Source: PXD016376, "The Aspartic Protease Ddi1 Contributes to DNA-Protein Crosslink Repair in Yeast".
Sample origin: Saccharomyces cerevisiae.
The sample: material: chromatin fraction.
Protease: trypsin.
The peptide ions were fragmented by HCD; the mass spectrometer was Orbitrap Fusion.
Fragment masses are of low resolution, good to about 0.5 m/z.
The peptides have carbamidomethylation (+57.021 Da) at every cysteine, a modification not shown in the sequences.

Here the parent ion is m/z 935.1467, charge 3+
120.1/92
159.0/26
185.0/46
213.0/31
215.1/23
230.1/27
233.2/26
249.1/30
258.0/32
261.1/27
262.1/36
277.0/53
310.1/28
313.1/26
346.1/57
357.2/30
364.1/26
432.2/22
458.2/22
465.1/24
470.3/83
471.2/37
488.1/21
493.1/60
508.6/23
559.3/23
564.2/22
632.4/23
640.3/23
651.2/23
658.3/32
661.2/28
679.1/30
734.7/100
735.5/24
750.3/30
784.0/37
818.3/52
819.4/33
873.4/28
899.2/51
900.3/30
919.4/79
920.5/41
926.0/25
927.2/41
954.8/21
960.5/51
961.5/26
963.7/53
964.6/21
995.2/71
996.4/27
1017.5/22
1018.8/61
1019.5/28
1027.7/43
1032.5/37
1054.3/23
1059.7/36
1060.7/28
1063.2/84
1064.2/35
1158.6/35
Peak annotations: 470.3 (y4) | 873.4 (y8) | 960.5 (y9 +S) | 1059.7 (y10 +V) | 1158.6 (y11 +V) | 734.7 (y14++ +PVI) | 784.0 (y15++ +V) | 899.2 (y17++ +N(+0.98)D) | 963.7 (y18++ +E) | 1027.7 (y19++ +Q) | 1063.2 (y20++ +A) | 364.1 (b3 +DTF) | 493.1 (b4 +E) | 679.1 (b5 +W) | 750.3 (b6 +A) | 346.1 (b3-H2O) | 661.2 (b5-H2O) | 465.1 (a4) | 651.2 (a5) | 120.1 (imm(F)) | 159.0 (imm(W)) | 961.5 (y9 iso1) | 1060.7 (y10 iso1)
Best candidate: DTFEWAQEN(+0.98)DVPVIVVSSGMKPIIK 0.95
Modifications: deamidation on N9
Monoisotopic mass: 2802.4150 Da
Precursor error: +1.2 ppm
Bonds covered: 13 of 24
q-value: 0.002
Source protein: Polyol phosphate phosphatase PYP1 (PYP1, P53981)
Residues: 82-106
Species: Saccharomyces cerevisiae
Stretches of unproven order: D1-F3, N9-D10, P12-I14, S18-K21, P22-K25